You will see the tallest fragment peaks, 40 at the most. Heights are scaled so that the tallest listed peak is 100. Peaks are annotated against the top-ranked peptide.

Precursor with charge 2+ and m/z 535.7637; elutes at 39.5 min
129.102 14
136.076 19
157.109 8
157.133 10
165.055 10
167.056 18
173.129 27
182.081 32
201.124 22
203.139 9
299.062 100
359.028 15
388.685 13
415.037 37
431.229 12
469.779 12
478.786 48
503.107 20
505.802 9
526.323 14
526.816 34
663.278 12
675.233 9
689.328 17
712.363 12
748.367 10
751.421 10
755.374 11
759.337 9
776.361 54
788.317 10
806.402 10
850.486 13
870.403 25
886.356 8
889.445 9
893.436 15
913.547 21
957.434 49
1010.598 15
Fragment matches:
y1 182.081
y6 755.374
y7 870.403
y8 957.434
b2 201.124
b7 776.361
b7^2+ 388.685
b8 889.445
y7-64 806.402
y8-64 893.436
b7-64 712.363
b7-17 759.337
a2 173.129
a7 748.367
Y immonium 136.076
Candidate: ISDGKM[Oxidation]QLY - 99%
Calculated mass: 1069.5114 Da
Intensity explained: 40%
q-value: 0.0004
Neutral mass: 1069.513 Da

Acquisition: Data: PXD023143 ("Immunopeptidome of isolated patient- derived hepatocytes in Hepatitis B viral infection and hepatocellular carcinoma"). In terms of species, the sample is from Homo sapiens. Measurement was carried out with no protease digestion. MS/MS on Orbitrap Fusion Lumos, fragmentation by HCD.